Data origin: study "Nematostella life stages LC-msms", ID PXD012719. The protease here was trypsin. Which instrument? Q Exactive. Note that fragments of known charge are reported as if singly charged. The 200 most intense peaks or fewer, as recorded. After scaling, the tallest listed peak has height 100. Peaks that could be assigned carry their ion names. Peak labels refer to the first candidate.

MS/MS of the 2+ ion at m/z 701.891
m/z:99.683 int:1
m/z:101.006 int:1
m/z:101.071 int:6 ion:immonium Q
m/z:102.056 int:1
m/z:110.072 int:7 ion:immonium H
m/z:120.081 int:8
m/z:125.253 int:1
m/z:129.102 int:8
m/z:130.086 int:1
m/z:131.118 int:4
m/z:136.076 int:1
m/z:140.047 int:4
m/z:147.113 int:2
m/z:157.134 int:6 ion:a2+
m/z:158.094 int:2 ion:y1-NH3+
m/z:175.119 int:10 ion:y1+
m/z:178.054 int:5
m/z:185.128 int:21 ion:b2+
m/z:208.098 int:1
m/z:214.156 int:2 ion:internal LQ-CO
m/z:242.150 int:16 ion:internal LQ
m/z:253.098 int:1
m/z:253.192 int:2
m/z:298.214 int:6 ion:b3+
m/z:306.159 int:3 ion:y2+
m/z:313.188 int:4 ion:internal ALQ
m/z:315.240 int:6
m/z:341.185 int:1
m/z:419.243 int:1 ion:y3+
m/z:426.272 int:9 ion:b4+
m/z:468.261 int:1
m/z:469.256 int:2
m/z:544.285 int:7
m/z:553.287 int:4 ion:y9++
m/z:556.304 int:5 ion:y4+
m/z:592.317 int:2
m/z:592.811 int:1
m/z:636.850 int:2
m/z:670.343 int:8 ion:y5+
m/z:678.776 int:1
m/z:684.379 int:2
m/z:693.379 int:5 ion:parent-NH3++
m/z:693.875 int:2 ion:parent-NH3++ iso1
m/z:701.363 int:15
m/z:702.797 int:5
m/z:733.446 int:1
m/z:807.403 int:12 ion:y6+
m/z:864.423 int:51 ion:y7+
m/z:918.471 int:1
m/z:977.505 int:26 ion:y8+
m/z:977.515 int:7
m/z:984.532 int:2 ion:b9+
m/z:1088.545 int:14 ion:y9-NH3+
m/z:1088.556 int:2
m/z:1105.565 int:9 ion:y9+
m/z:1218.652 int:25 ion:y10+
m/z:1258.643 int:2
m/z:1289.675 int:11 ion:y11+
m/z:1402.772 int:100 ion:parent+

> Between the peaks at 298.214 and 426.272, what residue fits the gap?
The residue matching the gap of 128.058 is glutamine (Q), residue mass 128.059.

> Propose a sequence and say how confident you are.
LALQIGHNHLMR
Estimated confidence: 99%

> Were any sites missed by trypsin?
Missed sites: 0.

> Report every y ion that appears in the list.
y1, y2, y3, y4, y5, y6, y7, y8, y9, y10 and y11.

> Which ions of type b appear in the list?
b2, b3, b4 and b9.

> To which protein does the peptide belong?
Gelsolin-like domain-containing protein (NEMVEDRAFT_v1g158484, A7RGV0), residues 334 to 345.